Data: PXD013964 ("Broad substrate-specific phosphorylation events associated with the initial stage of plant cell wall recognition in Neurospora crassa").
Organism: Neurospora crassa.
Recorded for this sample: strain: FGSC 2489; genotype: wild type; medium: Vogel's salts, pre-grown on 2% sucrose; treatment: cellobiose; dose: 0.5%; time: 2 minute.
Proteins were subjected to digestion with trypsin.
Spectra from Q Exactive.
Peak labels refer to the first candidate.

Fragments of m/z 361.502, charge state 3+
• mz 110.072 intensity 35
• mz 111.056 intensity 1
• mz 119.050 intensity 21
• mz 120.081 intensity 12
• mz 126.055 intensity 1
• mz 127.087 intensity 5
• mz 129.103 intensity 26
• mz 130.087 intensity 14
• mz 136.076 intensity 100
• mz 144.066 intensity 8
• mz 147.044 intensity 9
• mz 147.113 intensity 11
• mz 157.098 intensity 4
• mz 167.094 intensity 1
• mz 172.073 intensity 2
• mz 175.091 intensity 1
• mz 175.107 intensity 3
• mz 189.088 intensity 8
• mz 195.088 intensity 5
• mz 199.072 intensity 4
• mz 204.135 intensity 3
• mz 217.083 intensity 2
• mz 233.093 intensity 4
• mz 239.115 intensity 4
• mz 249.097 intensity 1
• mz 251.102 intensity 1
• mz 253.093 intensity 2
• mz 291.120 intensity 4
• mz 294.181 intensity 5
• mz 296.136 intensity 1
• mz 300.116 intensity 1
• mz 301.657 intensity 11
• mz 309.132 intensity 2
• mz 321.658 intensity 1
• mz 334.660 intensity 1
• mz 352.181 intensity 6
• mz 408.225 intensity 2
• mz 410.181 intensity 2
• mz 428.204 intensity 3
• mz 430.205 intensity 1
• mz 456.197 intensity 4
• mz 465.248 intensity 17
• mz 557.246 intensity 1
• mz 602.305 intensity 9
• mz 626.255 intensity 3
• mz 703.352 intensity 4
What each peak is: 147.113 y1, 294.181 y2, 408.225 y3, 465.248 y4, 602.305 y5, 301.657 y5^2+, 703.352 y6, 352.181 y6^2+, 129.103 y1-H2O, 130.087 y1-NH3, 251.102 a2, 167.094 internal-HG-CO, 172.073 internal-GN, 189.088 internal-DT-CO, 195.088 internal-HG, 199.072 internal-DT-H2O, 217.083 internal-DT, 239.115 internal-TH, 296.136 internal-THG, 309.132 internal-HGN, 410.181 internal-THGN, 456.197 internal-HGNF, 110.072 H immonium, 120.081 F immonium, 136.076 Y immonium
Top candidate: YDTTHGNFK [99%]
Mods: none
Bonds covered: 6 of 8
Species: Neurospora crassa
Observed mass: 1081.484 Da
Residues whose order the peaks leave open: Y1-T3